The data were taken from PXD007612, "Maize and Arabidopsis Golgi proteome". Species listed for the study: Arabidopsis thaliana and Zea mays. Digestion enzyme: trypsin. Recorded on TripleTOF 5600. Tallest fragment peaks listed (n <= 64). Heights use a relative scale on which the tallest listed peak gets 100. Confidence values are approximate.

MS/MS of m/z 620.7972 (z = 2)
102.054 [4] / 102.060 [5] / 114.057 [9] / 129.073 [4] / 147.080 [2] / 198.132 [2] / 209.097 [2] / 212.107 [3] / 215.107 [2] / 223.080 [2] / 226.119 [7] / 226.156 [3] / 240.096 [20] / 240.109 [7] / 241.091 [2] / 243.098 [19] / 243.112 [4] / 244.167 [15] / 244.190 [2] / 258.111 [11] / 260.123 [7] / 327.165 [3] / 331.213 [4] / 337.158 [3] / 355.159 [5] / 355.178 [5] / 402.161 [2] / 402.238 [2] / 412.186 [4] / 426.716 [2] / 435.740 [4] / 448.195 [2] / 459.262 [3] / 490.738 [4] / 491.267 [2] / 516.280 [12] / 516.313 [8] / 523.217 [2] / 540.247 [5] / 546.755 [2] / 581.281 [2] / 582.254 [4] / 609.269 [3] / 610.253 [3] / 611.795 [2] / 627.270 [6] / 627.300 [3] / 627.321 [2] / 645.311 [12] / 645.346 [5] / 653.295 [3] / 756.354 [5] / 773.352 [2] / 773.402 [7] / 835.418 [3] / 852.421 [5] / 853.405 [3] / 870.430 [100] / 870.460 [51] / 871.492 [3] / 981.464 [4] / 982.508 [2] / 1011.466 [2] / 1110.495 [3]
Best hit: [+42.0106]-AEQPQEGGASPK
Match probability: 0.99
Modifications: acetylation on the N-terminus
Chemical formula: C51H81N15O21
Calculated monoisotopic mass: 1239.5731 Da
Precursor error: +5.4 ppm
Explained intensity: 62%
Cleavages seen: 9 of 11
Order not fixed by the main ion series: A9-S10, P11-K12
Annotation: y2 244.167 | y4 402.238 | y5 459.262 | y6 516.280 | y7 645.311 | y8 773.402 | y9 870.430 | b1 114.057 | b2 243.098 | y2-18 226.156 | y7-18 627.300 | y8-17 756.354 | y9-18 852.421 | y9-17 853.405 | y9-18^2+ 426.716 | y10-17 981.464 | y10-18^2+ 490.738 | y11-17 1110.495 | a2 215.107 | precursor-18^2+ 611.795 | internal QP 226.119 | internal EQ-18 240.096 | internal EQ 258.111 | internal EQP-18 337.158 | internal EQP 355.159 | internal PQEG 412.186 | internal PQEGGA 540.247 | immonium E 102.054